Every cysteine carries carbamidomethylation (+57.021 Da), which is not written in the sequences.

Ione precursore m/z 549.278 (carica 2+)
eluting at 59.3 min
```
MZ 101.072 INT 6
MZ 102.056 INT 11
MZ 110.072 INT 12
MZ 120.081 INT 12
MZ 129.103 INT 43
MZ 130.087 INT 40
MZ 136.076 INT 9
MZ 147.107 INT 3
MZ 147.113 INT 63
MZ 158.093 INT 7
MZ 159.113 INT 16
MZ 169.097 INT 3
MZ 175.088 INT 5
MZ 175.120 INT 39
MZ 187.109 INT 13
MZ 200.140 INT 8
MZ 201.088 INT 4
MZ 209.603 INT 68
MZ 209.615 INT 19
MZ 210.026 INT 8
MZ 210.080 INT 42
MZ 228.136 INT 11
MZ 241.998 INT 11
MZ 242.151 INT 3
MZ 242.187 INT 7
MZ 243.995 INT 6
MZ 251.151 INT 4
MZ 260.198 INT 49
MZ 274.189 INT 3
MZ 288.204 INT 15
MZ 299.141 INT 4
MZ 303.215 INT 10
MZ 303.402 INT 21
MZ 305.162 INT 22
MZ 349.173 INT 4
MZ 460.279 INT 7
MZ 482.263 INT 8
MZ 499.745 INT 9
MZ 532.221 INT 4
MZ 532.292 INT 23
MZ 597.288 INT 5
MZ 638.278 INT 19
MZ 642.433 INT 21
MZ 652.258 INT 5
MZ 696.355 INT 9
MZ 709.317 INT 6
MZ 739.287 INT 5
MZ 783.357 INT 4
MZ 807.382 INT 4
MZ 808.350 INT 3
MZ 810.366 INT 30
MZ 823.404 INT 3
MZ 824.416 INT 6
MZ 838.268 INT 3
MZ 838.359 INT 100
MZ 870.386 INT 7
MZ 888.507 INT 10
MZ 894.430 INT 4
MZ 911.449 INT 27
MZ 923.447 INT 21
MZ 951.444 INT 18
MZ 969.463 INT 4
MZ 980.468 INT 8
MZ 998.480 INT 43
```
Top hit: VSSQVDAEIK, carrying a sodium ion in place of a proton (+21.982 Da) at an undetermined site
Estimated probability: 0.90
Protein match: ATP synthase subunit d, mitochondrial (ATPsynD, Q24251) | Location: 86-95 | Observed mass: 1096.541 Da
Assignments:
y1	147.113
y2	260.198
y4	460.279
y5	597.288
y6	696.355
y7	824.416
y8	911.449
y9	998.480
y9^2+	499.745
b2	187.109
b6	638.278
b7	709.317
b8	838.359
b9	951.444
y1-18	129.103
y1-17	130.087
y2-18	242.187
y7-17	807.382
y8-17	894.430
y9-18	980.468
b2-18	169.097
a2	159.113
a8	810.366
a9	923.447
int(QV-28)	200.140
int(AE)	201.088
int(QV)	228.136
Q immonium	101.072
E immonium	102.056

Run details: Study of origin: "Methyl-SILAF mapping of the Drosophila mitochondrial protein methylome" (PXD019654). Sample from Drosophila melanogaster. The proteins underwent trypsin digestion. For these spectra the fragmentation method was HCD.